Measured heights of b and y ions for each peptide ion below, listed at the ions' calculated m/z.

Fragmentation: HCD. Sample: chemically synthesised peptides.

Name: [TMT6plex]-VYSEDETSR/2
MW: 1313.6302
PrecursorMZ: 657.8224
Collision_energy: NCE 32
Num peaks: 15
175.119 46 y1
262.151 6 y2
329.239 50 b1
363.199 31 y3
492.241 89 y4
492.302 11 b2
579.334 9 b3
607.268 20 y5
708.377 21 b4
736.311 5 y6
823.404 100 b5
952.446 47 b6
986.406 73 y8
1053.494 21 b7
1140.526 17 b8

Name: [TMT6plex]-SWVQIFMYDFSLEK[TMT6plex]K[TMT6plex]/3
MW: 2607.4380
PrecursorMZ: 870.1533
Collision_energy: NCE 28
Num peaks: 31
317.202 17 b1
367.270 18 y2²⁺
376.276 40 y1
431.792 8 y3²⁺
488.334 4 y4²⁺
503.282 16 b2
531.850 8 y5²⁺
602.350 27 b3
605.384 100 y6²⁺
662.897 7 y7²⁺
730.409 30 b4
733.534 8 y2
744.429 13 y8²⁺
809.949 15 y9²⁺
843.493 38 b5
862.576 11 y3
883.484 31 y10²⁺
940.026 16 y11²⁺
975.660 10 y4
990.561 22 b6
1004.055 29 y12²⁺
1053.589 22 y13²⁺
1062.692 12 y5
1117.092 14 b14²⁺
1121.602 13 b7
1146.629 17 y14²⁺
1209.761 7 y6
1324.788 12 y7
1399.692 31 b9
1487.851 10 y8
1618.891 6 y9

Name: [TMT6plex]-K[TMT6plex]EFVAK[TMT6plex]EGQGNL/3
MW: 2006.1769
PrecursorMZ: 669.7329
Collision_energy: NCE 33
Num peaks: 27
132.102 10 y1
246.145 16 y2
294.218 24 b1²⁺
303.166 12 y3
358.739 100 b2²⁺
431.225 6 y4
432.273 90 b3²⁺
481.807 94 b4²⁺
488.246 6 y5
517.326 45 b5²⁺
587.428 10 b1
617.289 4 y6
646.364 10 y10²⁺
695.955 49 b6²⁺
716.471 10 b2
760.476 27 b7²⁺
788.987 16 b8²⁺
853.016 22 b9²⁺
863.539 6 b3
881.527 18 b10²⁺
962.608 8 b4
974.547 14 y7
1033.645 6 b5
1045.584 31 y8
1144.652 8 y9
1291.721 8 y10
1420.763 4 y11

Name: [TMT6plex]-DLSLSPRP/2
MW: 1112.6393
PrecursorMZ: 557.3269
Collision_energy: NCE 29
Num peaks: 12
116.071 12 y1
345.197 26 b1
369.224 7 y3
456.257 5 y4
458.281 6 b2
499.795 100 b7²⁺
545.313 6 b3
569.341 3 y5
656.373 7 y6
658.397 12 b4
745.429 28 b5
769.457 13 y7

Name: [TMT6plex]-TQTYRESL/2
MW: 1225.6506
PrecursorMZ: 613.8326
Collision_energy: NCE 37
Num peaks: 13
132.102 31 y1
219.134 49 y2
331.218 38 b1
440.248 71 b5²⁺
459.276 46 b2
504.278 10 y4
504.769 32 b6²⁺
548.285 53 b7²⁺
560.324 100 b3
667.341 19 y5
723.387 48 b4
768.389 16 y6
896.447 40 y7

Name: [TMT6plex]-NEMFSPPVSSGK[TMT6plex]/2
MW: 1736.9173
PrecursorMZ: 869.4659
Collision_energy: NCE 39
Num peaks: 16
344.213 44 b1
376.276 15 y1
433.297 18 y2
450.771 2 y7²⁺
473.256 100 b2
520.329 16 y3
604.296 63 b3
607.361 29 y4
751.365 27 b4
803.482 26 y6
838.397 19 b5
900.535 31 y7
935.449 2 b6
987.567 5 y8
1131.571 1 b8
1134.636 2 y9

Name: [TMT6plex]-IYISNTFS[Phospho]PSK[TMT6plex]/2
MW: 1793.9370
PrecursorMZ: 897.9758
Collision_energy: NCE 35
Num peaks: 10
343.254 82 b1
376.276 55 y1
463.308 8 y2
506.318 84 b2
560.361 100 y3
619.402 40 b3
706.434 17 b4
820.477 14 b5
921.524 18 b6
1068.593 8 b7

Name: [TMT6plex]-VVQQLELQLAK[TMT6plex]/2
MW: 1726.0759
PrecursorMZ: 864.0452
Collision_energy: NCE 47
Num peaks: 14
329.239 100 b1
376.276 28 y1
428.307 43 b2
447.313 20 y2
556.366 29 b3
560.397 9 y3
684.424 21 b4
688.456 3 y4
797.508 8 b5
801.540 2 y5
926.551 10 b6
930.582 1 y6
1039.635 2 b7
1167.693 1 b8

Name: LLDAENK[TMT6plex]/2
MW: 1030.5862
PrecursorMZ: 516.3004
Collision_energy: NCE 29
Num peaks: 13
227.175 26 b2
342.202 32 b3
345.703 2 y4²⁺
376.276 21 y1
403.216 6 y5²⁺
413.239 6 b4
459.758 6 y6²⁺
490.319 57 y2
542.282 4 b5
619.361 46 y3
690.398 33 y4
805.425 100 y5
918.509 5 y6

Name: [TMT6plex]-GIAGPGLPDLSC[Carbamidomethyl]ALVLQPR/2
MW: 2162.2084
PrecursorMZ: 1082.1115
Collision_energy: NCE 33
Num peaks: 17
272.172 33 y2
287.192 33 b1
400.276 58 b2
471.313 67 b3
513.314 8 y4
528.334 58 b4
612.383 8 y5
682.409 42 b6
795.493 100 b7
796.504 25 y7
1007.572 33 b9
1043.567 17 y9
1156.651 50 y10
1368.730 83 y12
1635.889 25 y15
1692.910 17 y16
1763.947 17 y17